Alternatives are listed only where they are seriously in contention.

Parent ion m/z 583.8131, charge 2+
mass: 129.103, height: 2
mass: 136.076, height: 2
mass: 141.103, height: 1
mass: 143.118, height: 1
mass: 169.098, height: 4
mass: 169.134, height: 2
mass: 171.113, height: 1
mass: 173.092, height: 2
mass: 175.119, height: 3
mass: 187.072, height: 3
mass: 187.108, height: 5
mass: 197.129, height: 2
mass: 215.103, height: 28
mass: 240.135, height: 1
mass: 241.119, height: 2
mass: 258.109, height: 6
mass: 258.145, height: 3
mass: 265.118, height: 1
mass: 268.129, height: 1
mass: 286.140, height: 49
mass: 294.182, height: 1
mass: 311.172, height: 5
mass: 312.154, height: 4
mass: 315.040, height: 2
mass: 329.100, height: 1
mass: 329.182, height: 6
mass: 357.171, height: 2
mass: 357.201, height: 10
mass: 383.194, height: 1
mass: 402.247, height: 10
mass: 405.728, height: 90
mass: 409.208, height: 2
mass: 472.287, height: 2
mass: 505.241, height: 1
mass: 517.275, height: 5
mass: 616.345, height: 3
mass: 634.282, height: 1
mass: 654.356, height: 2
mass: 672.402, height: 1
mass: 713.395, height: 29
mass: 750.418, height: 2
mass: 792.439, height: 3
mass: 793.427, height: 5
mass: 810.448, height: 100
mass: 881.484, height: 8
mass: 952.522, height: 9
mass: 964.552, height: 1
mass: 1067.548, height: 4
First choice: VDAAPPVDLNR
Confidence: very high, 99%
Modified residues: none; Elemental formula: C50H83N15O17; Calculated mass: 1165.6091 Da; Error: +2.2 ppm; Bonds covered: 9 of 10; From protein: Keratin, type I cuticular Ha5 (KRT35, Q92764); Location: 254-264; Precursor neutral mass: 1165.612 Da; Stretches of unproven order: L9-N10
Marked peaks: 810.448 y7, 405.728 y7^2, 286.140 b3, 713.395 y6, 215.103 b2, 357.201 y6^2, 402.247 y3, 952.522 y9, 881.484 y8, 258.109 internal DAA, 187.108 a2, 793.427 y7-NH3, 517.275 y4, 312.154 internal PVD, 169.098 internal AP, 1067.548 y10, 616.345 y5, 792.439 y7-H2O, 175.119 y1, 187.072 internal DA, 258.145 a3, 409.208 internal PPVD, 169.134 internal PV-CO, 197.129 internal PV, 240.135 internal AAP, 141.103 internal AP-CO, 268.129 b3-H2O, 294.182 internal PPV

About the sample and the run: Derived from Homo sapiens. MS/MS fragmentation: HCD.